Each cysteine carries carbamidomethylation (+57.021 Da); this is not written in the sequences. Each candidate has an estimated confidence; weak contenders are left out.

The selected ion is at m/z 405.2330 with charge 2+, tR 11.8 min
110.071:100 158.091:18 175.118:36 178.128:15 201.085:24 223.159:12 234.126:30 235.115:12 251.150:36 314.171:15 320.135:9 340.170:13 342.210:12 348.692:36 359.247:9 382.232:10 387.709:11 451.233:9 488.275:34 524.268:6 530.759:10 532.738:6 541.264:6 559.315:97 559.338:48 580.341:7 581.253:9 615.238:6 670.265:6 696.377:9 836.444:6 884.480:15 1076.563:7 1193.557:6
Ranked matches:
* LHAELAR: 0.99
Elemental formula: C35H60N12O10
Mass error: -5.0 ppm
Share of listed intensity explained: 64%
Cleavages seen: 5 of 6
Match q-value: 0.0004
Residues the ladder does not order: L5-A6
Matched peaks: 110.071 = H immonium; 158.091 = y1-NH3; 175.118 = y1; 201.085 = int. AE; 223.159 = a2; 251.150 = b2; 314.171 = int. AEL; 342.210 = y3-NH3; 348.692 = y6(2+); 451.233 = b4; 488.275 = y4; 559.315 = y5; 696.377 = y6

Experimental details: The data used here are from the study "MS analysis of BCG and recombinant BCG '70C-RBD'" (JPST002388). Conditions of this sample: organism: Mycobacterium bovis BCG; medium: Sauton medium; extract: SDS-PAGE gel band, in-gel trypsin digest. Cleaved with trypsin. Instrument for these spectra: TripleTOF 5600.